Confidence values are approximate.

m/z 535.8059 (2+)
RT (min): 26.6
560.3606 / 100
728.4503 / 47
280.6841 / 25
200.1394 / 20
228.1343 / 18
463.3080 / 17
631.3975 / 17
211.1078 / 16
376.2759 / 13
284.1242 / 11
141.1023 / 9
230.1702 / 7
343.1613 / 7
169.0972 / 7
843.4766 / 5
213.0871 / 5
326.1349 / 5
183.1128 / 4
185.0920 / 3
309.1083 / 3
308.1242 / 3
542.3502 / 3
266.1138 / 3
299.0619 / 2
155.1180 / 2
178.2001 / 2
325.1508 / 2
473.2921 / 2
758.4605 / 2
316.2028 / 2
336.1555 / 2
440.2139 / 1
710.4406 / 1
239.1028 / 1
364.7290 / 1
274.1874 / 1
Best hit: NLDPAPSK[+229.1629]
Confidence in the match: firm
Close rivals: none found
Modified residues: a TMT 6/10/11-plex tag on K8 | Elemental formula: C44[13C]4H80N11[15N]O15 | Mass error: +0.2 ppm | Matched intensity: 86% | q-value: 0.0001 | Precursor neutral mass: 1069.597 Da
Fragment annotation: 141.10 -> int. PA-CO | 169.10 -> int. PA | 185.09 -> int. PS | 200.14 -> a2 | 211.11 -> b2-NH3 | 213.09 -> int. DP | 228.13 -> b2 | 230.17 -> intact tag | 284.12 -> int. DPA | 316.20 -> y4^2+ | 325.15 -> b3-H2O | 326.13 -> b3-NH3 | 343.16 -> b3 | 364.73 -> y5^2+ | 376.28 -> y1 | 440.21 -> b4 | 463.31 -> y2 | 542.35 -> y3-H2O | 560.36 -> y3 | 631.40 -> y4 | 710.44 -> y5-H2O | 728.45 -> y5 | 843.48 -> y6

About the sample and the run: The sample was obtained from Mus musculus. Recorded for this sample: run type: fraction series; material: liver; genotype: Hlcs floxed; time: 24 h fasted; tmt mix: eGFP-injected control and iCre-injected Hlcs liver knockout; fraction: 5. Proteins were cut into peptides with trypsin. The mass spectrometer used was Orbitrap Fusion Lumos, with HCD as the fragmentation method.